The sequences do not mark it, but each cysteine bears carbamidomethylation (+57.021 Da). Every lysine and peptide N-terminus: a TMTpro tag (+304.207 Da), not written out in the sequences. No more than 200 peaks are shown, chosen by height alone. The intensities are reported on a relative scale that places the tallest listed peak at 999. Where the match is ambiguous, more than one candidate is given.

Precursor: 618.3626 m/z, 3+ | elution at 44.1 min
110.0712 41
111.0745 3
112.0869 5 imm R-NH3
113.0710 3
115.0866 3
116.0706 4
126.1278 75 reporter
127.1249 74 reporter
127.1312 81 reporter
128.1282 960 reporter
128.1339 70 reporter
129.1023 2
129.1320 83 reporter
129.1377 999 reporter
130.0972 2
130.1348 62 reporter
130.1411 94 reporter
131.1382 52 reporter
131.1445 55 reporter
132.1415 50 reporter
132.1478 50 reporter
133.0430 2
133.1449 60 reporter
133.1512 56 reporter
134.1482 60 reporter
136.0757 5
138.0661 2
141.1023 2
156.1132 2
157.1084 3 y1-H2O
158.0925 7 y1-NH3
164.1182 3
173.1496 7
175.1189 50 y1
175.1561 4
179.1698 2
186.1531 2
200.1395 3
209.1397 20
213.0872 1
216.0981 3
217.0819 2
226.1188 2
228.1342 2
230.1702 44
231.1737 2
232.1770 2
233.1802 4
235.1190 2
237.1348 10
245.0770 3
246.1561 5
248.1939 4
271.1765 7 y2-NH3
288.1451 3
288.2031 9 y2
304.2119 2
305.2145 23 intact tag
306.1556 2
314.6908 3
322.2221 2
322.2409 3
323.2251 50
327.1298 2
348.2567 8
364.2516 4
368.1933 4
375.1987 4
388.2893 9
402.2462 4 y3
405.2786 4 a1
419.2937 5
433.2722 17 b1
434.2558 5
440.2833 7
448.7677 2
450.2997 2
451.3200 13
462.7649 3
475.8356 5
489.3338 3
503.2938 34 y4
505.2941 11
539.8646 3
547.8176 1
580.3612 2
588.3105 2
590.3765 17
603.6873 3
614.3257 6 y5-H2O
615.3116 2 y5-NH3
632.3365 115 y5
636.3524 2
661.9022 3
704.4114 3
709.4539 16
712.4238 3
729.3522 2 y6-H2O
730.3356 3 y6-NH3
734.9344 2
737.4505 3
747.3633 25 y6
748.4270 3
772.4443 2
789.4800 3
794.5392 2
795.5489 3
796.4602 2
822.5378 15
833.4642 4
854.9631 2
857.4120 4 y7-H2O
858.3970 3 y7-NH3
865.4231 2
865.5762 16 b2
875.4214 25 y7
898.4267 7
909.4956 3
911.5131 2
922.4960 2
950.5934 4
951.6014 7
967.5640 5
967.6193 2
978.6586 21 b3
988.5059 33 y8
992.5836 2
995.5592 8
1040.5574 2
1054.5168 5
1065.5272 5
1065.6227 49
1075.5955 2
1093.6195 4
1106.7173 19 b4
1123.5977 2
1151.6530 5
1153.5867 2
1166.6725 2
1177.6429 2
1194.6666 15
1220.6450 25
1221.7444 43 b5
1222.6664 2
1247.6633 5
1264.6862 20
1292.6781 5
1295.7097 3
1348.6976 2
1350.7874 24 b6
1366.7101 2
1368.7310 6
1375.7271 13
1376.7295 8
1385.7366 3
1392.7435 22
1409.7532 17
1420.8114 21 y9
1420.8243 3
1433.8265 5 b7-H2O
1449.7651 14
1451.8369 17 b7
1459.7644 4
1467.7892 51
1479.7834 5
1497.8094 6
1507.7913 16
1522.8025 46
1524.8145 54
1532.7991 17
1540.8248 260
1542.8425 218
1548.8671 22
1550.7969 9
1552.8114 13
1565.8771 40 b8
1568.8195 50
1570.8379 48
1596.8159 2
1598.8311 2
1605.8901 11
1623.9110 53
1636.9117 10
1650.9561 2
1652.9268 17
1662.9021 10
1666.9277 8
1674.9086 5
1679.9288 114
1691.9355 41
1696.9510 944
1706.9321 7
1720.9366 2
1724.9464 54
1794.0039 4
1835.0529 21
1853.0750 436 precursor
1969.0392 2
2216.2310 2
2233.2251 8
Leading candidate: QKLQDETNLR
Estimated confidence: 0.99
Next best: none
Modified residues: only the fixed ones; Molecular formula: C67[13C]14H139N19[15N]4O25; Calculated monoisotopic mass: 1852.0664 Da; Bonds covered: 9 of 9; Protein match: Glial fibrillary acidic protein (Gfap, P47819); Observed mass: 1852.066 Da

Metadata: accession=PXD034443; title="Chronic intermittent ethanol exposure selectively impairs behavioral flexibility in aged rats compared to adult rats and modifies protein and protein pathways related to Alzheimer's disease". The sample under study is from Rattus norvegicus. Recorded for this sample: material: hippocampus; time: young adult (8 weeks old at start); tmt mix: ethanol gavage and water gavage rats; fraction: 3. Proteins were subjected to digestion with trypsin. Data acquired on Q Exactive HF.